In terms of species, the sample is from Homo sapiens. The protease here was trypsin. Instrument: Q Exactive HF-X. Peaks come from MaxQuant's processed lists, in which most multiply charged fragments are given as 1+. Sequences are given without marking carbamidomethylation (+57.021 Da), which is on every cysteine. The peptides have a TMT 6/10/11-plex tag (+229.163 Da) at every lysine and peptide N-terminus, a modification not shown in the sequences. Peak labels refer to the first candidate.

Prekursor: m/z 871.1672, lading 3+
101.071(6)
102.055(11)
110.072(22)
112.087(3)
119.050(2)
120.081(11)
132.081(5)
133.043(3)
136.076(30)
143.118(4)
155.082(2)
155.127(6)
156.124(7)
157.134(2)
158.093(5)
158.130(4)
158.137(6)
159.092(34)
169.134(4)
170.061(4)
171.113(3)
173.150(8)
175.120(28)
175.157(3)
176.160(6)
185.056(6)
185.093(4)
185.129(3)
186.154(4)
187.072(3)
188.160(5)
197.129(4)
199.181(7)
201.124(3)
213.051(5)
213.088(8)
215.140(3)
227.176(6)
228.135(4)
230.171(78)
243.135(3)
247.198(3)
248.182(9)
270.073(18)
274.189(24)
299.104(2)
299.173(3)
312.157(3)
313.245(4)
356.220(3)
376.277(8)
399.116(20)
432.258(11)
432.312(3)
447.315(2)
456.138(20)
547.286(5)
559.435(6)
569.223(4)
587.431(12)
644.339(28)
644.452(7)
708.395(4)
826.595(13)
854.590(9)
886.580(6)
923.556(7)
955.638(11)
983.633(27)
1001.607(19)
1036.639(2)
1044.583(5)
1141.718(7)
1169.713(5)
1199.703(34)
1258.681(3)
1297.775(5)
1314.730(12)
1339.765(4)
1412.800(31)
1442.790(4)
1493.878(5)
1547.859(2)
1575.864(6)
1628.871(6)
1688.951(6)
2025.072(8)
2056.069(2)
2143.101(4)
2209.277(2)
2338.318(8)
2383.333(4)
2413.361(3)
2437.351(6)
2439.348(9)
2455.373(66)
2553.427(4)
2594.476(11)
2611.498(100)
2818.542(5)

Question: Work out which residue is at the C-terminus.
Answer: It is arginine (R).

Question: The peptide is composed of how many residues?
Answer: Number of residues: 15.

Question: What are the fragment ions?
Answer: 175.120 y1, 274.189 y2, 923.556 y5, 1036.639 y6, 1199.703 y7, 1314.730 y8, 1442.790 y9, 1628.871 y10, 2025.072 y14, 587.431 b1, 644.452 b2, 854.590 b4, 983.633 b5, 1169.713 b6, 1297.775 b7, 1412.800 b8, 1575.864 b9, 1688.951 b10, 2209.277 b12, 2338.318 b13, 158.093 y1-NH3, 559.435 a1, 826.595 a4, 955.638 a5, 1141.718 a6, 1547.859 a9, 2611.498 precursor, 101.071 imm. Q, 102.055 imm. E, 112.087 imm. R-NH3, 136.076 imm. Y, 159.092 imm. W, 230.171 whole tag

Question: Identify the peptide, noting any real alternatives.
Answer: KGPLEWQDYIYKEVR
Confidence: secure, 99%

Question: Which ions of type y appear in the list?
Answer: y1, y2, y5, y6, y7, y8, y9, y10 and y14.

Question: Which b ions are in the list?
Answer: b1, b2, b4, b5, b6, b7, b8, b9, b10, b12 and b13.

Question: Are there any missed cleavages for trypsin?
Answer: Missed after K1 and K12; count 2.